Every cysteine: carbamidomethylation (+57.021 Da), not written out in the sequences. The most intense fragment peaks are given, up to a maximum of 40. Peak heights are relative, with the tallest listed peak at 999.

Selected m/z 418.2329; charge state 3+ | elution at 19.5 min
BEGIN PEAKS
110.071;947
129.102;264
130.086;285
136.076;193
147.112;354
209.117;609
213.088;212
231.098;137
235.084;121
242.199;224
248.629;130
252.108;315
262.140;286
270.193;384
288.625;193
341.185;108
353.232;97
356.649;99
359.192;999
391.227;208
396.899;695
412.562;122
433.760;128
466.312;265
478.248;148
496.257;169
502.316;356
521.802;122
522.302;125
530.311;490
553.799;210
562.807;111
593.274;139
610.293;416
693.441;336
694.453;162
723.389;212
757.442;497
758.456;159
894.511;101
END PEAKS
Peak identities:
mz,ion
147.112,y(1)
262.140,y(2)
359.192,y(3)
496.257,y(4)
248.629,y(4)²⁺
610.293,y(5)
723.389,y(6)
270.193,b(2)
209.117,b(3)²⁺
530.311,b(4)
757.442,b(6)
894.511,b(7)
553.799,b(9)²⁺
129.102,y(1)-H2O
130.086,y(1)-NH3
341.185,y(3)-H2O
478.248,y(4)-H2O
593.274,y(5)-NH3
353.232,b(3)-CH4SO
466.312,b(4)-CH4SO
693.441,b(6)-CH4SO
242.199,a(2)
502.316,a(4)
396.899,precursor-CH4SO³⁺
412.562,precursor-NH3³⁺
213.088,int(PD)
252.108,int(NH)
110.071,imm. H
Proposed sequence: RIM[+15.9949]LLNHPDK
Conf.: confident
Other contenders: n/a
Elemental formula: C54H93N17O15S
Theoretical neutral mass: 1251.6758 Da
Explained intensity: 84%
Species: Homo sapiens

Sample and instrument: The sample under study is from Homo sapiens. Peptides were generated by digestion with trypsin. MS/MS fragmentation: HCD.